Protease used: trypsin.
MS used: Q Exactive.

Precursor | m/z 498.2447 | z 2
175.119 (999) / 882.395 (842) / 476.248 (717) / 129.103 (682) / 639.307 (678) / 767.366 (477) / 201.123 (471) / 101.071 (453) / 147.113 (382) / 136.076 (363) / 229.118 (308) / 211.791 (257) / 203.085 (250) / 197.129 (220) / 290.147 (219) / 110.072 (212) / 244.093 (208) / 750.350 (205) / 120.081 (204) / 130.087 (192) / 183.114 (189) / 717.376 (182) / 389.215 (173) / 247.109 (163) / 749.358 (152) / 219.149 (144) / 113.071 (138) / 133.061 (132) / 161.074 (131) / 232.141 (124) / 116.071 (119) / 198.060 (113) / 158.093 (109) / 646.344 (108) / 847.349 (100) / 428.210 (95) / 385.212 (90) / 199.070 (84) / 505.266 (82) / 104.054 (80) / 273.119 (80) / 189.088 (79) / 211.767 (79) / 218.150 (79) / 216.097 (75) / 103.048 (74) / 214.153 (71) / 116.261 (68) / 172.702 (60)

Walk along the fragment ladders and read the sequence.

The precursor, m/z 498.2447 with charge state 2+, has neutral mass 994.475 Da.

Start at 19.018 (water plus a proton) and follow the y series from the C-terminus:
y1 175.119: +156.101 = R
y2 290.147: +115.028 = D
y3 389.215: +99.068 = V
y4 476.248: +87.033 = S
y5 639.307: +163.059 = Y
y6 767.366: +128.059 = Q
y7 882.395: +115.029 = D
Gap between the last y ion and the whole peptide (MH+): 113.09 = L/I

This spectrum was matched to IDQYSVDR, which has a computed mass of 994.472 Da. The mass differences alone cannot distinguish L from I.

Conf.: very high
Interpreted peaks: 101.071 (immonium Q); 136.076 (immonium Y); 158.093 (y1-NH3+); 175.119 (y1+); 201.123 (a2+); 216.097 (int. DQ-CO); 229.118 (b2+); 244.093 (int. DQ); 273.119 (y2-NH3+); 290.147 (y2+); 389.215 (y3+); 476.248 (y4+); 639.307 (y5+); 749.358 (y6-H2O+); 750.350 (y6-NH3+); 767.366 (y6+); 882.395 (y7+)